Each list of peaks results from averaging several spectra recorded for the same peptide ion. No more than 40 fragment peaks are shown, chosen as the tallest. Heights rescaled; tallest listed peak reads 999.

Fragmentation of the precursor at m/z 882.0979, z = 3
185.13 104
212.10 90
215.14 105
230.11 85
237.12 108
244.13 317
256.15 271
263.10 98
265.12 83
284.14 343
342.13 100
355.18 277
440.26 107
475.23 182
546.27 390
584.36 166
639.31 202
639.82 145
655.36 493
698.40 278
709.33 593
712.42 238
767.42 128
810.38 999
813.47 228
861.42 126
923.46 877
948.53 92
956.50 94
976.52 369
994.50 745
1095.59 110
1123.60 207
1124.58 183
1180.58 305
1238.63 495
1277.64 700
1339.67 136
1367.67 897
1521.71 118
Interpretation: LRQSVQTYFDEPWALTYANADR
Estimated probability: 0.99
Not ruled out: -
Modified residues: none; Molecular formula: C119H174N32O37; Share of listed intensity explained: 84%; Backbone bonds with an ion: 14 of 21; Residues whose order the peaks leave open: L1-V5, N19-R22
Marked peaks: 475.23 -> y4, 546.27 -> y5, 709.33 -> y6, 810.38 -> y7, 923.46 -> y8, 994.50 -> y9, 1180.58 -> y10, 1277.64 -> y11, 1521.71 -> y13, 584.36 -> b5, 712.42 -> b6, 813.47 -> b7, 976.52 -> b8, 1123.60 -> b9, 1238.63 -> b10, 1367.67 -> b11, 861.42 -> b14 2+, 265.12 -> y5-NH3 2+, 948.53 -> a8, 1095.59 -> a9, 1339.67 -> a11, 185.13 -> internal-AL, 212.10 -> internal-QT-H2O, 215.14 -> internal-LT, 230.11 -> internal-QT, 256.15 -> internal-PW-CO, 263.10 -> internal-FD, 284.14 -> internal-PW, 342.13 -> internal-DEP, 355.18 -> internal-PWA, 1124.58 -> b9 isotope

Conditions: Derived from Escherichia coli. Peptide fragmentation: HCD.